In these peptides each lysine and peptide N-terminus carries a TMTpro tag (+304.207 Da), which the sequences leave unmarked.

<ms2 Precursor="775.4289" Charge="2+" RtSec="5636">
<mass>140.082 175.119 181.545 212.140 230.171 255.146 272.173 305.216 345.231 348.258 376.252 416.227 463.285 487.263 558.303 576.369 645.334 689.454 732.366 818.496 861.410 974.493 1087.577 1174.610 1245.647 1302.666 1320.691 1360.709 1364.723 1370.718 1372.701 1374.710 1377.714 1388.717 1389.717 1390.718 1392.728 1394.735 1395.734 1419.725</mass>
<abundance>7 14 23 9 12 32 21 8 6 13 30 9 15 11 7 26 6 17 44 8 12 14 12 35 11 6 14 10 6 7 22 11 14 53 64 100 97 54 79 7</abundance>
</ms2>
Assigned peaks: 732.366 (y8), 1174.610 (y12), 255.146 (y2-NH3), 376.252 (b1), 576.369 (b3), 272.173 (y2), 689.454 (b4), 463.285 (b2), 175.119 (y1), 974.493 (y10), 348.258 (a1), 861.410 (y9), 1087.577 (y11), 487.263 (y5), 416.227 (y4), 305.216 (cleaved tag), 818.496 (b5), 558.303 (y6), 645.334 (y7)
ID: ASLLESSAAGSPR (almost certain)
Modified residues: only the fixed ones | Precursor mass error: +0.0 ppm | Matched intensity: 35% | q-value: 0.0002 | Species: Mus musculus

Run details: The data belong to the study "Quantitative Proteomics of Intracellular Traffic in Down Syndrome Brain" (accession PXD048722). The sample material stems from Mus musculus. Sample conditions: strain: Ts65Dn x B6C3F1 offspring; material: cerebral cortex synaptic fraction; extract: Triton-insoluble synaptic fraction. Digestion protease: trypsin. Acquired on Orbitrap Fusion.